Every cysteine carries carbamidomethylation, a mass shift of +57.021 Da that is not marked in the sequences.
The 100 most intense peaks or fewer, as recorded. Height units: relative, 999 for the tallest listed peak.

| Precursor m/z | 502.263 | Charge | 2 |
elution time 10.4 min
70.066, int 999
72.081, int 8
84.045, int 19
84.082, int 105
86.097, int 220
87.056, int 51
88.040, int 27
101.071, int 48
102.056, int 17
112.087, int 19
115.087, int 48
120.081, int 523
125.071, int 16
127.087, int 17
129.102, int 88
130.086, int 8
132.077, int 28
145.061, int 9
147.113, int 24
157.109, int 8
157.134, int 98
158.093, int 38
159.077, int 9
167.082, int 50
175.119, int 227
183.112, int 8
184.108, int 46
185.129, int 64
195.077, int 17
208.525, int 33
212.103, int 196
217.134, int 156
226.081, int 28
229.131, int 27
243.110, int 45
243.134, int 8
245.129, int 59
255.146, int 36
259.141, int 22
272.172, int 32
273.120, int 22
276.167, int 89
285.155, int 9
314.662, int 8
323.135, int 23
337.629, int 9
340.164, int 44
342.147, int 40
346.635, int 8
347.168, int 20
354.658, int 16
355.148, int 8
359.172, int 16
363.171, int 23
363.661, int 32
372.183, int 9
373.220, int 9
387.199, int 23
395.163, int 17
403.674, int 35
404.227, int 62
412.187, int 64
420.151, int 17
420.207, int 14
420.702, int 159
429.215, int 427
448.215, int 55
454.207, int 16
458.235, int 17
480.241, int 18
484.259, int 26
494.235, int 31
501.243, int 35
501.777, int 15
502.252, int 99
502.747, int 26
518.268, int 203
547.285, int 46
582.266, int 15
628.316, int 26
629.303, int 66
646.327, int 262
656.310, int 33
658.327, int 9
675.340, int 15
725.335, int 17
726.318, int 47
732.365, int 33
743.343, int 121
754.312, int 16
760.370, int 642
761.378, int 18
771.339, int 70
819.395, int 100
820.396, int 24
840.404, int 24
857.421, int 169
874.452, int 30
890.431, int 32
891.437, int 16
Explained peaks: 175.12: y(1) +R | 347.17: y(3) +GD | 448.22: y(4) +T | 547.29: y(5) +V | 675.34: y(6) +Q | 732.37: y(7) +G | 819.40: y(8) +S | 890.43: y(9) +A | 185.13: b(2) +LA | 157.11: y(1)-H2O | 158.09: y(1)-NH3 | 273.12: y(2)-NH3 | 157.13: a(2) | 72.08: imm. V | 84.05: imm. Q-NH3 | 86.10: imm. L/I | 88.04: imm. D | 101.07: imm. Q | 112.09: imm. R-NH3 | 820.40: y(8) 13C | 891.44: y(9) 13C
Peptide: LASGQVTGDR, probability 0.90
Mods: none | Elemental formula: C40H70N14O16 | Monoisotopic mass: 1002.5094 Da | Bonds covered: 8 of 9 | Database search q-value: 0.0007 | Stretches of unproven order: G8-D9

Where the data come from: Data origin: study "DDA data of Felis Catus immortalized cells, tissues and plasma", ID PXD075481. Origin (species): Felis catus. The sample: material: brain tissue; health: healthy. enzyme=trypsin. Acquisition details: instrument Q Exactive HF, fragmentation HCD.